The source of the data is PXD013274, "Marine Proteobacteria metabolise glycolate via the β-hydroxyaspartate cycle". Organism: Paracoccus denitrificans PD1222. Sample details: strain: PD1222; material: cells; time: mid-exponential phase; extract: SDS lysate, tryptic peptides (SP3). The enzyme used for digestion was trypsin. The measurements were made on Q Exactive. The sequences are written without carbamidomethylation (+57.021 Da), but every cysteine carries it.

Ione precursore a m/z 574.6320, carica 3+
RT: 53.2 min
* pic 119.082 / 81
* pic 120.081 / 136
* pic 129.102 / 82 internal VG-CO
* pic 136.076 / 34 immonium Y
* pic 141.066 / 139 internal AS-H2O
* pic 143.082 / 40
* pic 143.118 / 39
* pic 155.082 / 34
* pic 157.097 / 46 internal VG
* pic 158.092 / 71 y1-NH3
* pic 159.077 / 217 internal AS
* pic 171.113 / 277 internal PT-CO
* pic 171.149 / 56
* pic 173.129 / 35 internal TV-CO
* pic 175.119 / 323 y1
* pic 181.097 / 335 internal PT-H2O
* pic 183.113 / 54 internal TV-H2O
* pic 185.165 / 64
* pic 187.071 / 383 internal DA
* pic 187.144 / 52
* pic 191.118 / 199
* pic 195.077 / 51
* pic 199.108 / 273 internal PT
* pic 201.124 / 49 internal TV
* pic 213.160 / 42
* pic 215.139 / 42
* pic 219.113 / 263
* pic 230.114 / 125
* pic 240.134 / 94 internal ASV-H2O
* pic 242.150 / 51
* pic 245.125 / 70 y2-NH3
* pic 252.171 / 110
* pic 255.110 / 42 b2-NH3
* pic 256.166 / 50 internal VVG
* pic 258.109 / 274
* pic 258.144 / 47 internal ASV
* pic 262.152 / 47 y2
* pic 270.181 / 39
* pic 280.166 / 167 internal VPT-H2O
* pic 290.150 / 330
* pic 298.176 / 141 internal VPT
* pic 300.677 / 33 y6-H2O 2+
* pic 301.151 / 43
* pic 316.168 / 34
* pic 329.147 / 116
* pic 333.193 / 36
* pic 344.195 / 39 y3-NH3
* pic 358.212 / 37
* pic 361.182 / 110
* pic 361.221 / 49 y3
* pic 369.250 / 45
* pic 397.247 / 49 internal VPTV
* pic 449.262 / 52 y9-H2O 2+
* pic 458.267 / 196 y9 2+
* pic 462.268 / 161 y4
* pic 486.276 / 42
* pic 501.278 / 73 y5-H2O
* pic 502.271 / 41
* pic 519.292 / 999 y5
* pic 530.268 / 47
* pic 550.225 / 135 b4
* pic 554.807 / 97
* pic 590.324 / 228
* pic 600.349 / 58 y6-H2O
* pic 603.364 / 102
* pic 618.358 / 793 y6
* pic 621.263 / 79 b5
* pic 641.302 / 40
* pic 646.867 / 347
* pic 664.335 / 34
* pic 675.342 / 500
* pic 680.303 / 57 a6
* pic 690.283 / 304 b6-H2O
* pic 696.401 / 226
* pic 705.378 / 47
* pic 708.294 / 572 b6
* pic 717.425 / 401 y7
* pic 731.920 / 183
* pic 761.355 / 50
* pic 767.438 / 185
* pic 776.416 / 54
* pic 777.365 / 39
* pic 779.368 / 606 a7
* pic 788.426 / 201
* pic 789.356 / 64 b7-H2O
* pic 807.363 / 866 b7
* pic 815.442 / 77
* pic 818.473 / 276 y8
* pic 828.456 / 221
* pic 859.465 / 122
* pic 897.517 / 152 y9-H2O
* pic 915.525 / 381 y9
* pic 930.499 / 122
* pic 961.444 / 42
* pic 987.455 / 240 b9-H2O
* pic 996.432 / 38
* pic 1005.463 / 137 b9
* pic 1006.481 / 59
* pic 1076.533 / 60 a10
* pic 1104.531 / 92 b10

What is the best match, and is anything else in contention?
* DRYDASVPTVVGTVSR [very high]
Likely co-fragmented peptide: AFAALGVSAADR, 2+, precursor 574.81. Ions: b2 219.113 | b3 290.150 | y3 361.182 | y7 675.342 | b9 788.426 | b10 859.465 | y10 930.499